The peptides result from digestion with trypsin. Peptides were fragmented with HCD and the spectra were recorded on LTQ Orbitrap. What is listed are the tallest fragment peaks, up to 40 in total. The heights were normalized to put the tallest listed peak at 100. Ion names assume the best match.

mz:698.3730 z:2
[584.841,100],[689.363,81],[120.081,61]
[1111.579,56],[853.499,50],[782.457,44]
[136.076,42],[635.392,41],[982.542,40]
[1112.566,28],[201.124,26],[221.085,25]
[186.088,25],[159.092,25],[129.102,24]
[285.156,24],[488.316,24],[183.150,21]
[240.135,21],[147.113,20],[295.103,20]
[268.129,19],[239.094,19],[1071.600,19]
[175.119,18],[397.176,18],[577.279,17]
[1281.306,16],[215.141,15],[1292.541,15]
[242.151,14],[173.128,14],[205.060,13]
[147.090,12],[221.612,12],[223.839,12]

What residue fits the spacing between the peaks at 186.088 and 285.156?
The spacing of 99.068 matches valine (V), whose residue mass is 99.068.

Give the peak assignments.
689.36 (precursor-H2O++) | 120.08 (imm. F) | 1111.58 (y9) | 853.50 (y7) | 782.46 (y6) | 635.39 (y5) | 982.54 (y8) | 186.09 (b2) | 285.16 (b3) | 488.32 (y4) | 268.13 (b3-NH3) | 175.12 (y1) | 397.18 (b4-NH3) | 215.14 (internal-TL)

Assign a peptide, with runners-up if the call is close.
QGVEEAFFTLVR
ID confidence: very high, 99%

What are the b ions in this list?
b2 and b3.